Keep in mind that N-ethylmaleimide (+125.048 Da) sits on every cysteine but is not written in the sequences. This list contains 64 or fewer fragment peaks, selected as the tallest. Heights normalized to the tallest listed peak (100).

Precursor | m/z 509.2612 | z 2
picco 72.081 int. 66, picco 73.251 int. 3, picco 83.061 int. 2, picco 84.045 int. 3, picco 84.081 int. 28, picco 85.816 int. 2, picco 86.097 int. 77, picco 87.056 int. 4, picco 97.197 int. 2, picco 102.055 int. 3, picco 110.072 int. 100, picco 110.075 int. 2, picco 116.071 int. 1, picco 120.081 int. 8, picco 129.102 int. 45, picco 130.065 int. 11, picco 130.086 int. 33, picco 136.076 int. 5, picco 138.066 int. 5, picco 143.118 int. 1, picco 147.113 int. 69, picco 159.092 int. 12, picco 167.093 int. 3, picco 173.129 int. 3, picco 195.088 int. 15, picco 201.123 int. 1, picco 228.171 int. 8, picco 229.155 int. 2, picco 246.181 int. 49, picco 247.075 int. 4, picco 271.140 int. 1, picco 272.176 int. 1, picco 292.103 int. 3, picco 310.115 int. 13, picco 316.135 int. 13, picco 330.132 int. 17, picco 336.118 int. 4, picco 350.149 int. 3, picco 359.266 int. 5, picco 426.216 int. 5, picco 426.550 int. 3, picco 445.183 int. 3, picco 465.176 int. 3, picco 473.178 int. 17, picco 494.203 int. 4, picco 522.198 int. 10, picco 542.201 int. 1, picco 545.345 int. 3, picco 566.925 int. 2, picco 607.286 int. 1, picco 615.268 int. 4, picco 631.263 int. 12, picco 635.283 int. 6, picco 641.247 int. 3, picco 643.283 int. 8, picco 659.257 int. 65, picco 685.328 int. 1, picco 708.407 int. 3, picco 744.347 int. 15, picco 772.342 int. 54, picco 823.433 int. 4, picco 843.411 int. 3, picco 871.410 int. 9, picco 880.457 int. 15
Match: HGDYWIVK
How sure: confident
Competing matches: none found
Modified residues: none | Molecular formula: C49H68N12O12 | Monoisotopic mass: 1016.5080 Da | Precursor mass error: -0.1 ppm | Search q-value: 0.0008 | Source protein: Cathepsin L-like (cpl-1, O45734) | Protein positions: 296-303 | Protein's organism: Caenorhabditis elegans | Measured neutral mass: 1016.508 Da | Termini: one end was not made by the enzyme | Order not fixed by the main ion series: none
Peak annotations:
- 72.08: V immonium
- 84.08: K-17 immonium
- 86.10: L/I immonium
- 110.07: H immonium
- 129.10: y1-18
- 130.09: y1-17
- 136.08: Y immonium
- 147.11: y1
- 159.09: W immonium
- 167.09: a2
- 195.09: b2
- 228.17: y2-18
- 229.16: y2-17
- 246.18: y2
- 292.10: b3-18
- 310.12: b3
- 330.13: b5(2+)
- 336.12: int. GDY
- 350.15: int. YW
- 359.27: y3
- 445.18: a4
- 465.18: int. DYW
- 473.18: b4
- 522.20: int. GDYW
- 545.35: y4
- 631.26: a5
- 641.25: b5-18
- 659.26: b5
- 708.41: y5
- 744.35: a6
- 772.34: b6
- 823.43: y6
- 843.41: a7
- 871.41: b7
- 880.46: y7

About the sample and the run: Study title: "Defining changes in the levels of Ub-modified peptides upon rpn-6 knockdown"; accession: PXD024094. Species: Caenorhabditis elegans. Sample details: material: whole worms; genotype: wild type; time: day 5 of adulthood; extract: diGly (K-ε-GG) peptide enrichment; treatment: rpn-6 RNAi. The protease used was trypsin. The mass spectrometer used was Q Exactive HF, with HCD as the fragmentation method.